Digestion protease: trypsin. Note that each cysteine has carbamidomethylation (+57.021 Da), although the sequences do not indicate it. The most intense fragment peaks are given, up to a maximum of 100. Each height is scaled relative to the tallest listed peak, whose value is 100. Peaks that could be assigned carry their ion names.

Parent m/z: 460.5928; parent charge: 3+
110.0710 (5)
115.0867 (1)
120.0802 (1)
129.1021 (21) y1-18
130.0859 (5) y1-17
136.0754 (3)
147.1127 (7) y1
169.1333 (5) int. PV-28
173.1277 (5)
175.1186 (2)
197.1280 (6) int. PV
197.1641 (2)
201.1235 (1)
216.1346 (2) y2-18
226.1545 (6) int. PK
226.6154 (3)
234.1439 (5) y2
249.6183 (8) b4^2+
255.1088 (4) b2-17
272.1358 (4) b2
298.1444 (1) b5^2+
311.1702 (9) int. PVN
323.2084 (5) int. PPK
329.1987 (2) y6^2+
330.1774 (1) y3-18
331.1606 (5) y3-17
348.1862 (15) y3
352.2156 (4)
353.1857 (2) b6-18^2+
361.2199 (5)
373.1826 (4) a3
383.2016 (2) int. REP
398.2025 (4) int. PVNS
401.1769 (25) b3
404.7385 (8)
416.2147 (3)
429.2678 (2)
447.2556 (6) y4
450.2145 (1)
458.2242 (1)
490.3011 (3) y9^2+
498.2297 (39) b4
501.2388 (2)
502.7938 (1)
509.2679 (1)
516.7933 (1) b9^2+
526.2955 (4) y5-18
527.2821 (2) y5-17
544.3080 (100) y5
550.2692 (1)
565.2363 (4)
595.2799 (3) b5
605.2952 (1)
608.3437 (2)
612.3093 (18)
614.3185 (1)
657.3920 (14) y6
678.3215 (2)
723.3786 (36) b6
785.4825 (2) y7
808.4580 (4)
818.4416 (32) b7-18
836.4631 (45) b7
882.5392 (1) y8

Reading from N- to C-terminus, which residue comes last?
K, lysine.

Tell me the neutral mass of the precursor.
Mass (neutral) 1378.757 Da, computed as (m/z − 1.00728) × 3.

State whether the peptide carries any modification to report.
None to report.

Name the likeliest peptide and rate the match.
DREPPKLPVNSK [firm]

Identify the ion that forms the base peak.
The peak at m/z 544.3080 is y5: the last 5 residues (PVNSK), charge 1+.